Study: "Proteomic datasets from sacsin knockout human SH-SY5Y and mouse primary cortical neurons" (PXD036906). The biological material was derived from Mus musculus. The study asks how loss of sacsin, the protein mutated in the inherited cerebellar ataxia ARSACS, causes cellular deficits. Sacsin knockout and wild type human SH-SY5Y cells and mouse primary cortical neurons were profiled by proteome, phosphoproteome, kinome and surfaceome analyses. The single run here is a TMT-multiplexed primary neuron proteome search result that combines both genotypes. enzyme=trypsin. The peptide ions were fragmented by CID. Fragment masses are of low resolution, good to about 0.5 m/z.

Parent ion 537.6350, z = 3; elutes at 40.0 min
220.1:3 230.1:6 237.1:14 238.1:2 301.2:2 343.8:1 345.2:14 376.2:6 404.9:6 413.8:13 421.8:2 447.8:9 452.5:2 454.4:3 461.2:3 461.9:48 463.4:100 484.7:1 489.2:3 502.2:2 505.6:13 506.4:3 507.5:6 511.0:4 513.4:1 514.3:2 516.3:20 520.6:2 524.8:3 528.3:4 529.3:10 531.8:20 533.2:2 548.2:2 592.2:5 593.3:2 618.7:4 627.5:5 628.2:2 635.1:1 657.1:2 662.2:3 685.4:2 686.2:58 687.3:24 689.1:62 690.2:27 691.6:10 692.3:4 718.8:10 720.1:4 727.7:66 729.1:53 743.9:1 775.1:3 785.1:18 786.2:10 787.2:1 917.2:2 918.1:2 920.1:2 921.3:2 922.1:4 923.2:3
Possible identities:
* [TMT6plex]-GGNIDVHPSEK[TMT6plex] (prob. 99%)
Molecular formula: C64[13C]8H117N17[15N]2O22 | Precursor mass error: +0.1 ppm | Backbone bonds with an ion: 6 of 10 | Protein: Kinesin-associated protein 3 (Kifap3, P70188) | Residues: 15-25 | Measured neutral mass: 1609.883 Da
Ions assigned:
* 345.2 = y4++
* 376.2 = y1
* 413.8 = y5++
* 461.9 = b7++
* 463.4 = y6++
* 520.6 = y7++
* 531.8 = parent-H2O+++
* 592.2 = y3
* 593.3 = y3 13C
* 686.2 = b5
* 687.3 = b5 13C
* 689.1 = y4
* 690.2 = y4 13C
* 785.1 = b6
* 786.2 = b6 13C